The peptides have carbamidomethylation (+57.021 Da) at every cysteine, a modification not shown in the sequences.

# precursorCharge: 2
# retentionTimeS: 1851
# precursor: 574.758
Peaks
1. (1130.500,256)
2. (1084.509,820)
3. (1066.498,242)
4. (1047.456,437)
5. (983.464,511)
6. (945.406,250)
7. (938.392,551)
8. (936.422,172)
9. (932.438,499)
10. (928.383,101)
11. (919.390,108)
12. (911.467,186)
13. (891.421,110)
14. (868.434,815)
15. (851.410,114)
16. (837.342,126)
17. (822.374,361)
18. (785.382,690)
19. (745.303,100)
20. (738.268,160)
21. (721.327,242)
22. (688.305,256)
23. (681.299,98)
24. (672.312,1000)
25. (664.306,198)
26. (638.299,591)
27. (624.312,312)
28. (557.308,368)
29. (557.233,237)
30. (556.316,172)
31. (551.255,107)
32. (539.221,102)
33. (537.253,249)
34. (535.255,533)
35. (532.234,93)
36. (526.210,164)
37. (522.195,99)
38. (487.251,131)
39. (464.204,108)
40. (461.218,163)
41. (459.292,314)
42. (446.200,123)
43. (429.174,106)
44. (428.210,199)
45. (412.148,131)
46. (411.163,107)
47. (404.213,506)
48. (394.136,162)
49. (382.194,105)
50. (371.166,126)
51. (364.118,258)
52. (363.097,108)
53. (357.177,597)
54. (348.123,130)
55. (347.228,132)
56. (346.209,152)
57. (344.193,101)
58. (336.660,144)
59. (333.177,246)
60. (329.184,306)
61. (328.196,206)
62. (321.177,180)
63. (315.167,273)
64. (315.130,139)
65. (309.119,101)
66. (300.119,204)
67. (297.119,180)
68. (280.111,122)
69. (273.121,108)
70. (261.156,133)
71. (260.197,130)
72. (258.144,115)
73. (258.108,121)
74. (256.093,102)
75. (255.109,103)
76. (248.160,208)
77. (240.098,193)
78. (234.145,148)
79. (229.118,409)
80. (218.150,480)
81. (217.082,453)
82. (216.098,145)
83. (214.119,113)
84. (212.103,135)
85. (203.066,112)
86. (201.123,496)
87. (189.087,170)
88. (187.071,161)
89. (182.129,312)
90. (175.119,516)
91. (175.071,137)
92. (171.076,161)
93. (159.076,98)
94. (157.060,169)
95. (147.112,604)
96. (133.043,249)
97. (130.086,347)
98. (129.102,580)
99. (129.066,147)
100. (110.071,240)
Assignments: 147.112 -> y1 +K; 333.177 -> y3 +GE; 404.213 -> y4 +A; 535.255 -> y5 +M; 672.312 -> y6 +H; 336.660 -> y6++; 932.438 -> y8 +M(ox)I; 1047.456 -> y9 +D; 217.082 -> b2 +TD; 364.118 -> b3 +M(ox); 745.303 -> b6 +IHM; 129.102 -> y1-H2O; 130.086 -> y1-NH3; 258.144 -> y2-H2O; 315.167 -> y3-H2O; 868.434 -> y8-CH4SO; 983.464 -> y9-CH4SO; 300.119 -> b3-CH4SO; 681.299 -> b6-CH4SO; 189.087 -> a2; 240.098 -> int AGE-H2O; 258.108 -> int AGE; 110.071 -> imm(H)
Ranked matches:
1. TDM(ox)IHMAGEK, probability 98%
Modified residues: oxidation on M3 | Calculated monoisotopic mass: 1147.5002 Da | Explained intensity: 34% | Protein match: 15-hydroxyprostaglandin dehydrogenase (g.22184, A0A1B6EI92) | Order not fixed by the main ion series: G8-E9

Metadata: Conditions of this sample: organism: Cuerna striata; material: spermatostyles (pooled from several males); extract: SDS-PAGE gel slice, in-gel tryptic digest; fraction: gel slice 4. The digestion used trypsin. Source instrument: Orbitrap Fusion Lumos.